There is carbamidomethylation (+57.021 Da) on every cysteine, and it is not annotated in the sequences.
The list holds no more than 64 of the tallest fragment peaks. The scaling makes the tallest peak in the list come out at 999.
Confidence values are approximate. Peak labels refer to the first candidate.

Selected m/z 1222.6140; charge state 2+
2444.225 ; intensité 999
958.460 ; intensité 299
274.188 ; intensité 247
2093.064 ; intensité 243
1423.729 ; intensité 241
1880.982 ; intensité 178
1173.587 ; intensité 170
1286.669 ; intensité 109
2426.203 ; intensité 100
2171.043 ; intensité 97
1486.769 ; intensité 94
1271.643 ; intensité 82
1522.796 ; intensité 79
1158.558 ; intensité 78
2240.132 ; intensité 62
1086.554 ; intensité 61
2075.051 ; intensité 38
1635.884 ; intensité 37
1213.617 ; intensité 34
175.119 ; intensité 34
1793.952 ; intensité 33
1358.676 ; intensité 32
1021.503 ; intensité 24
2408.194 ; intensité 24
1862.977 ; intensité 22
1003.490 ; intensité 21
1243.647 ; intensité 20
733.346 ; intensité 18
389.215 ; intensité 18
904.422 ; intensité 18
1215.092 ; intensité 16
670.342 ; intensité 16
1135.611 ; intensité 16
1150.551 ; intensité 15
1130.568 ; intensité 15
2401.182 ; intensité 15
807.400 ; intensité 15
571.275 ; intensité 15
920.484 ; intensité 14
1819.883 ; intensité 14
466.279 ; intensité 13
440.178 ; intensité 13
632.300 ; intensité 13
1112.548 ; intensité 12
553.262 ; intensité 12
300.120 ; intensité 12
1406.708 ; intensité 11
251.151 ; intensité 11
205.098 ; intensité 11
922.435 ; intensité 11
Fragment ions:
y1 175.119
b2 205.098
internal HL 251.151
y2 274.188
internal PDS 300.120
y3 389.215
internal HLSK 466.279
internal PDSGTL 571.275
y5 632.300
y6 733.346
b9-H2O 904.422
b9 922.435
y8 958.460
b10-H2O 1003.490
b10 1021.503
y9 1086.554
a11 1130.568
b11 1158.558
y10 1173.587
p-H2O^2+ 1213.617
a12 1243.647
b12 1271.643
y11 1286.669
b13 1358.676
y12-NH3 1406.708
y12 1423.729
b14 1486.769
y13 1522.796
y14 1635.884
y16 1793.952
y17-H2O 1862.977
y17 1880.982
y19-H2O 2075.051
y19 2093.064
b20 2171.043
y20 2240.132
p 2444.225
Match: GFFPDSGTLVHLSKPQTNEDVR [99%]
Modified residues: none
Calculated mass: 2443.2132 Da
Precursor error: +0.1 ppm
Cleavages seen: 16 of 21
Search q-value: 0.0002
Source protein: Uncharacterized protein (SMACR_01282, A0A8S8ZXI4)
Organism: Sordaria macrospora
Measured neutral mass: 2443.213 Da
Order not fixed by the main ion series: G1-F2, P4-D5, G7-T8, P15-Q16, N18-E19

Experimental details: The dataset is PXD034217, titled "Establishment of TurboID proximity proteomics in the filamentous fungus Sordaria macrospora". Material from Sordaria macrospora was analysed. The study establishes TurboID-based proximity labeling (BioID) in the filamentous fungus Sordaria macrospora, using the STRIPAK complex interactor SCI1 as bait. Four biological replicates of a deletion strain complemented with SCI1-TurboID and four of a control strain expressing free TurboID were biotin-boosted, and biotinylated proteins were affinity-enriched and quantified label-free. Sample details: material: mycelium; medium: Sordaria Westergaard's medium with 50 nM biotin and 40 mg/L arginine; time: 4 days growth; treatment: biotin boost 10 µM, 30 min; extract: biotin affinity purification (Strep-Tactin). The protease used was trypsin. MS/MS acquired on Q Exactive HF. Fragment m/z values are singly charged equivalents where a charge could be assigned, and as recorded otherwise.